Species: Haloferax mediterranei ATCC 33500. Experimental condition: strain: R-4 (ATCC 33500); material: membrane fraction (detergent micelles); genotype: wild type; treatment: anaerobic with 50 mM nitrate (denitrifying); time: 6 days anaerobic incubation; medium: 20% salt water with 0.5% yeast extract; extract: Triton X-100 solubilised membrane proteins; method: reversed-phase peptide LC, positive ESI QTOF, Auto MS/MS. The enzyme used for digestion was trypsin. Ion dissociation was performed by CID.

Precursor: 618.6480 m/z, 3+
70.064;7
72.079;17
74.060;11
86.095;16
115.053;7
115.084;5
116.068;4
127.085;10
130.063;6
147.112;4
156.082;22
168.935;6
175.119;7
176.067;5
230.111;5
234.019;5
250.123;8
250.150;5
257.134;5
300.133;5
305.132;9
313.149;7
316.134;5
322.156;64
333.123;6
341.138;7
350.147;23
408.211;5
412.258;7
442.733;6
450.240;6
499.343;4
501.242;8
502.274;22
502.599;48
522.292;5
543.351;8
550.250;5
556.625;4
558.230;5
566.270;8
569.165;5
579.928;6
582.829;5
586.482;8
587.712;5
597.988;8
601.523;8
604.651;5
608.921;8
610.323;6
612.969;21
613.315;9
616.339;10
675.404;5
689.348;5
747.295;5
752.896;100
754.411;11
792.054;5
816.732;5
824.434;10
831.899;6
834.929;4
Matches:
1. WYPGGELNIAHNVLDR (confidence 0.90)
Modifications: none; Formula: C84H124N24O24; Precursor mass error: +0.1 ppm; Share of listed intensity explained: 43%; Cleavages seen: 5 of 15; Protein's organism: Haloferax mediterranei; Residues whose order the peaks leave open: W1-Y2, P3-E6, L7-I9, A10-H11, N12-D15
Peak labels:
immonium P	70.064
immonium V	72.079
immonium L/I	86.095
y1	175.119
a2	322.156
b2	350.147
int LNIA	412.258
y10++	582.829
precursor-NH3+++	612.969
y5	616.339
y14++	752.896
y7	824.434
b15-NH3++	831.899